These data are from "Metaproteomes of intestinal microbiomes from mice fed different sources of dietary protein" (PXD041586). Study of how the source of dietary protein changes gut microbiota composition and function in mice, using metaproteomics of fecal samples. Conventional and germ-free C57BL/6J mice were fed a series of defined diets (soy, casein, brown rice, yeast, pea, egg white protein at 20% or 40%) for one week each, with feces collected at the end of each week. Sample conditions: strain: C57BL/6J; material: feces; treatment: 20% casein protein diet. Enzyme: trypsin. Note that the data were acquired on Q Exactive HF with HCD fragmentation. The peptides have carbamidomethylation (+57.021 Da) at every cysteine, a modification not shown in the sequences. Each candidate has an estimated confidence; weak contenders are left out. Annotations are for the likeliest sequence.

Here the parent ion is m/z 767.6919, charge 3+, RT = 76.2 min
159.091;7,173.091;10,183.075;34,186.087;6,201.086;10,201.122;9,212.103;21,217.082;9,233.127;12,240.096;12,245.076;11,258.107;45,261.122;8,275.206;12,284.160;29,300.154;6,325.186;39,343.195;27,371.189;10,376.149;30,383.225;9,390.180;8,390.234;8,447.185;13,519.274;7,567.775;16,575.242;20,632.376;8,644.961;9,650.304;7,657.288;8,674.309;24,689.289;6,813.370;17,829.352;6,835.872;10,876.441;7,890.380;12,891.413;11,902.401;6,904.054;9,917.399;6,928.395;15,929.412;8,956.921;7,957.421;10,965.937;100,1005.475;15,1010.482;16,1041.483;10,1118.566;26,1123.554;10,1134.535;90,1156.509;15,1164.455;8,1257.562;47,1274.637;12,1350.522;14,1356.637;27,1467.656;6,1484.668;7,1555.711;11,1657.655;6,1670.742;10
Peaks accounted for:
m/z 275.206: y2
m/z 390.234: y3
m/z 519.274: y4
m/z 650.304: y5
m/z 813.370: y6
m/z 928.395: y7
m/z 1041.483: y8
m/z 1156.509: y9
m/z 1257.562: y10
m/z 1356.637: y11
m/z 1484.668: y12
m/z 1555.711: y13
m/z 1670.742: y14
m/z 835.872: y14^2
m/z 917.399: y15^2
m/z 965.937: y16^2
m/z 201.086: b2
m/z 258.107: b3
m/z 371.189: b4
m/z 1467.656: y12-NH3
m/z 956.921: y16-H2O^2
m/z 957.421: y16-NH3^2
m/z 183.075: b2-H2O
m/z 240.096: b3-H2O
m/z 173.091: a2
m/z 343.195: a4
m/z 201.122: int VT
m/z 217.082: int TD
m/z 233.127: int PY-CO
m/z 245.076: int ED
m/z 261.122: int PY
m/z 376.149: int PYD
m/z 447.185: int PYDA
m/z 575.242: int PYDAQ
m/z 674.309: int PYDAQV
Sequence: EAGIPYDAQVTDIDYMEDKK
ID confidence: 99%
Modifications: none; Molecular formula: C100H153N23O37S; Monoisotopic mass: 2300.0518 Da; Bond coverage: 17 of 19; From protein: Sucrase-isomaltase, intestinal (Sis, F8VQM5); Position in protein: 367-386; Neutral mass: 2300.054 Da